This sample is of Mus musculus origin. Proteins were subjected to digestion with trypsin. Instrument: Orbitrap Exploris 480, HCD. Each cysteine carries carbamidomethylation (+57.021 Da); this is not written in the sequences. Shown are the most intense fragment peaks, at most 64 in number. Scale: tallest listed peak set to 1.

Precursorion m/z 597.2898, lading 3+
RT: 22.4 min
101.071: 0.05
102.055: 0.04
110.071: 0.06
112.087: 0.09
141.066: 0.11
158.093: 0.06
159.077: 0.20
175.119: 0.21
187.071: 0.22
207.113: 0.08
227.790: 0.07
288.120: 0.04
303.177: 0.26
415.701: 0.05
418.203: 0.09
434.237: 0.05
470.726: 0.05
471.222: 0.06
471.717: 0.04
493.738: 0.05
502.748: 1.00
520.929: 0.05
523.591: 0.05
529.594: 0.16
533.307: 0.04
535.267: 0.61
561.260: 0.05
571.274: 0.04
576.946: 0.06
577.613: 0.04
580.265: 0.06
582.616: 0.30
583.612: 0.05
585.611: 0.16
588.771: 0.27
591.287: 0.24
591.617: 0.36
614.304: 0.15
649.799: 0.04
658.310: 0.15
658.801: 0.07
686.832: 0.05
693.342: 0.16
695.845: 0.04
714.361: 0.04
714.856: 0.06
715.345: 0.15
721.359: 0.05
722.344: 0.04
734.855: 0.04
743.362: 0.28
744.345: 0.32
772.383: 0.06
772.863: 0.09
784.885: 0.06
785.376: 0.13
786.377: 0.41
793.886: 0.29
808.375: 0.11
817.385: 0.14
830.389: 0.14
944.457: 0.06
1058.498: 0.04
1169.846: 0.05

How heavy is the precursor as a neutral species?
The neutral mass is 1788.848 Da, from (m/z − 1.00728) × 3.

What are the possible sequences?
GETGLRGDTGNTGRDGAR (prob. 0.99)

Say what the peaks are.
175.12 is y1 +R, 303.18 is y3 +GA, 418.20 is y4 +D, 502.75 is y10(2+), 588.77 is y12(2+) +GD, 535.27 is y16(3+), 187.07 is b2 +GE, 288.12 is b3 +T, 786.38 is b8, 1058.50 is b11 +TGN, 580.27 is b12(2+) +T, 686.83 is b14(2+) +GR, 744.35 is b15(2+) +D, 772.86 is b16(2+) +G, 808.38 is b17(2+) +A, 158.09 is y1-17, 614.30 is y6-17, 714.36 is y7-18, 715.35 is y7-17, 493.74 is y10-18(2+), 658.31 is y13-17(2+), 714.86 is y14-17(2+), 743.36 is y15-17(2+), 793.89 is y16-17(2+), 159.08 is a2, 591.29 is prec-18(3+), 591.62 is prec-17(3+), 102.06 is E immonium, 112.09 is R-17 immonium